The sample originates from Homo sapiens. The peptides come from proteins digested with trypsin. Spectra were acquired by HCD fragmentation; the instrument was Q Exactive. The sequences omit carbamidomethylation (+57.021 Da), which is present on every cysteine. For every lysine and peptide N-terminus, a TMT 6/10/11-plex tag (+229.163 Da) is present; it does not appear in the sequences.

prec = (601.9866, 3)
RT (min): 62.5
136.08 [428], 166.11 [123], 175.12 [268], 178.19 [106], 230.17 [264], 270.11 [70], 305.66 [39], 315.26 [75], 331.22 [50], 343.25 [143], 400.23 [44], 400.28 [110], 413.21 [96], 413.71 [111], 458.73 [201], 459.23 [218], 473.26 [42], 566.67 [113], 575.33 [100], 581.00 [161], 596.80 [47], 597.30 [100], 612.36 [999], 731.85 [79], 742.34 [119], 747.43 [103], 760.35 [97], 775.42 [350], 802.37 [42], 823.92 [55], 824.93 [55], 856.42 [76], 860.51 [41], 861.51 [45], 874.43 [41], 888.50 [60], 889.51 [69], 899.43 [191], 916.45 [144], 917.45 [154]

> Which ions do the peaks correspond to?
y1 175.12, y2 331.22, y2(2+) 166.11, y7 916.45, y7(2+) 458.73, y9(2+) 596.80, b1 343.25, b2 400.28, b4 612.36, b5 775.42, b6 888.50, y6-17 802.37, y7-17 899.43, a1 315.26, a5 747.43, a6 860.51, GPD internal 270.11, PTEEER internal 742.34, Imm-Y 136.08, tag ion 230.17, y7(2+)+i 459.23, y7+i 917.45

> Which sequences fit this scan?
IGPDYIPTEEERR
Est. probability: 0.99
Other candidates: -

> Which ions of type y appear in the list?
y1, y2, y7 and y9.

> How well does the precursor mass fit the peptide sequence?
The m/z calculates to 601.9861, so the error is +0.8 ppm.

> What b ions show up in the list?
b1, b2, b4, b5 and b6.